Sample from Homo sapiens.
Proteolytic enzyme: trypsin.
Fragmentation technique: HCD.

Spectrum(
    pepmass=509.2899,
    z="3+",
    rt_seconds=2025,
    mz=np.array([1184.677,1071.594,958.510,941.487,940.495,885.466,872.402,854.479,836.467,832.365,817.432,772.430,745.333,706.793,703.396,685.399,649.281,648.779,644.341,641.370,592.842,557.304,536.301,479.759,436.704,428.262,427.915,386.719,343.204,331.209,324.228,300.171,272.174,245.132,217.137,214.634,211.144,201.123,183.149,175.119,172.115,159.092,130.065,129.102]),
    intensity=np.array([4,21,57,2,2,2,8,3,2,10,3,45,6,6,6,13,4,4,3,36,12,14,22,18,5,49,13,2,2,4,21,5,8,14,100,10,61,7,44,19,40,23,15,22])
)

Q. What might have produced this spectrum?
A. MLPLIWSKEPGVR
Confidence: confident, 99%

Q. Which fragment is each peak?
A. 175.119 -> y_1; 331.209 -> y_3; 428.262 -> y_4; 214.634 -> y_4^2; 557.304 -> y_5; 685.399 -> y_6; 343.204 -> y_6^2; 772.430 -> y_7; 386.719 -> y_7^2; 958.510 -> y_8; 479.759 -> y_8^2; 1071.594 -> y_9; 536.301 -> y_9^2; 1184.677 -> y_10; 592.842 -> y_10^2; 641.370 -> y_11^2; 427.915 -> y_11^3; 245.132 -> b_2; 940.495 -> y_8-18; 941.487 -> y_8-17; 217.137 -> a_2; 183.149 -> int. LP-28; 211.144 -> int. LP; 272.174 -> int. IW-28; 300.171 -> int. IW; 324.228 -> int. LPL; 159.092 -> imm(W)